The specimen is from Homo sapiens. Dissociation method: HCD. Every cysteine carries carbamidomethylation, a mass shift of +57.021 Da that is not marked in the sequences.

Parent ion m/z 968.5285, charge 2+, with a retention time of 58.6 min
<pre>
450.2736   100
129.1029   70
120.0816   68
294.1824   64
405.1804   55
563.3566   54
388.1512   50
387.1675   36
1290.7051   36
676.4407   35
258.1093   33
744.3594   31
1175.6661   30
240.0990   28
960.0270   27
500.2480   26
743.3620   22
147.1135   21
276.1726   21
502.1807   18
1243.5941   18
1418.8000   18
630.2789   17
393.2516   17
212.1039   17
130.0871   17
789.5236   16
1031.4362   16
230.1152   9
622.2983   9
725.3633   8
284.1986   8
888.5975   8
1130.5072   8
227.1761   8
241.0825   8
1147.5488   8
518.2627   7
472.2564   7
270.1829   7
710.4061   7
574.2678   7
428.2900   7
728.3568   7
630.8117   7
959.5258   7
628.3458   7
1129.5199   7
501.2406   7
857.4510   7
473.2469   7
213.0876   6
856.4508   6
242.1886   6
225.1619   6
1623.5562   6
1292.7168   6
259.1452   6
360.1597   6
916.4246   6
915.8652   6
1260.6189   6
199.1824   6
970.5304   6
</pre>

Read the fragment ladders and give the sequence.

With a charge of 2+, the precursor at m/z 968.5285 amounts to 1935.042 Da as a neutral molecule.

Starting from water plus a proton (19.018), the y series reads from the C-terminus:
y1 147.1135: +128.0957 = K
y2 294.1824: +147.0689 = F
y3 393.2516: +99.0692 = V
y4 450.2736: +57.0220 = G
y5 563.3566: +113.0830 = L/I
y6 676.4407: +113.0841 = L/I
y7 789.5236: +113.0829 = L/I
y8 888.5975: +99.0739 = V
y? 1175.6661: +287.0686 = a gap of unknown composition
y? 1290.7051: +115.0390 = D
y? 1418.8000: +128.0949 = K
Gap between the last y ion and the whole peptide (MH+): 517.25 = a gap of unknown composition

From a start of one proton (1.007), the b ions read from the N-terminal end:
b2 258.1093: +257.1020 = tentatively A + W, or C(+57.02) + P, or E + Q, order unknown
b3 405.1804: +147.0711 = F
b4 518.2627: +113.0823 = L/I
b? 1260.6189: +742.3562 = a gap of unknown composition

Result: {257.1020}FLKD{287.0686}VLLLGVFK, incomplete where a mass is shown. Read L as L or I.

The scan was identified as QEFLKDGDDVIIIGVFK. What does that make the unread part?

QE accounts for the 257.1020 gap (calc. 257.101).
GDD accounts for the 287.0686 gap (calc. 287.075).
The peptide's calculated mass is 1935.035 Da.

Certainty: firm, 99%
Assignments: y1 +K at 147.1135, y2 +F at 294.1824, y3 +V at 393.2516, y4 +G at 450.2736, y5 +I at 563.3566, y6 +I at 676.4407, y7 +I at 789.5236, y8 +V at 888.5975, y11 +GDD at 1175.6661, y12 +D at 1290.7051, y13 +K at 1418.8000, b2 +QE at 258.1093, b3 +F at 405.1804, b4 +L at 518.2627, b10^2 at 574.2678, b11 +I at 1260.6189, b11^2 at 630.8117, y1-18 at 129.1029, y1-17 at 130.0871, y2-18 at 276.1726, b2-18 at 240.0990, b2-17 at 241.0825, b3-18 at 387.1675, b3-17 at 388.1512, b4-18 at 500.2480, b4-17 at 501.2406, b5-18 at 628.3458, b6-17 at 744.3594, b9-17 at 1031.4362, b10-18 at 1129.5199, b10-17 at 1130.5072, b11-17 at 1243.5941, b11-17^2 at 622.2983, a2 at 230.1152, prec-18^2 at 959.5258, prec-17^2 at 960.0270, int II-28 at 199.1824, int II at 227.1761, int LK at 242.1886, int IGV at 270.1829, int IIG at 284.1986, imm(F) at 120.0816